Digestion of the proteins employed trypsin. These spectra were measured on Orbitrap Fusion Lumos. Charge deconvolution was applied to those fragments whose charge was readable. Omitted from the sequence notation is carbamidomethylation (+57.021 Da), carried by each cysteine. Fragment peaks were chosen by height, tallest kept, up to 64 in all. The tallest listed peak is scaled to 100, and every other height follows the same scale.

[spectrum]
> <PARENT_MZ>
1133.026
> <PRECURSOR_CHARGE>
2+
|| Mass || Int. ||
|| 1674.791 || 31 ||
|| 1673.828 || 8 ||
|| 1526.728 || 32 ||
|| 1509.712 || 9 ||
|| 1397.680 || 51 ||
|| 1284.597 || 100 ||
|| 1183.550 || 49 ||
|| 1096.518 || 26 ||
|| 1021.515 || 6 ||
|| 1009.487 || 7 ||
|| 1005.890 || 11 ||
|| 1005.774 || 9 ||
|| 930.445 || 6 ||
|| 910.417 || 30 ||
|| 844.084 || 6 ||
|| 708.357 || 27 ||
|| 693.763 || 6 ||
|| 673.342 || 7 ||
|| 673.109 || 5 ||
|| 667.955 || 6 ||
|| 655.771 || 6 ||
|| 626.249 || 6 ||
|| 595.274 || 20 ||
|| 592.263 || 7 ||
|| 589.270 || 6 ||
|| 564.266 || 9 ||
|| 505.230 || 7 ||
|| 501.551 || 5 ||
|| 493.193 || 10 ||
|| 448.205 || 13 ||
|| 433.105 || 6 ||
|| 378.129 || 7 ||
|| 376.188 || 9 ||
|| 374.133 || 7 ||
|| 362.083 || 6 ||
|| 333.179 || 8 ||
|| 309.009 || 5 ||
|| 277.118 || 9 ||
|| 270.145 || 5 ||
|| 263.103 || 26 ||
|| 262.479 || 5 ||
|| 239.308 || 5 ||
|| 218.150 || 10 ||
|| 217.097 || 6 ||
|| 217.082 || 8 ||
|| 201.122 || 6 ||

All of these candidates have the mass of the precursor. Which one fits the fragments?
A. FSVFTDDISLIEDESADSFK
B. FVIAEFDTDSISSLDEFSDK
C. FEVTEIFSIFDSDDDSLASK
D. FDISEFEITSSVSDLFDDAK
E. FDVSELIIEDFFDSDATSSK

Candidate D: FDISEFEITSSVSDLFDDAK. For the b and y ions, the match counts are 0 for A, 0 for B, 2 for C, 15 for D and 1 for E.

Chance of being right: 99%
Assignments:
y12	1284.60
y13	1397.68
y11	1183.55
y14	1526.73
y8	910.42
y6	708.36
b2	263.10
y10	1096.52
y5	595.27
y4	448.21
y2	218.15
internal SEFE	493.19
a5	564.27
b3	376.19
internal EF	277.12
y14-NH3	1509.71
internal SE	217.08
y3	333.18
y9	1009.49
internal FDD	378.13
b5	592.26
y2-NH3	201.12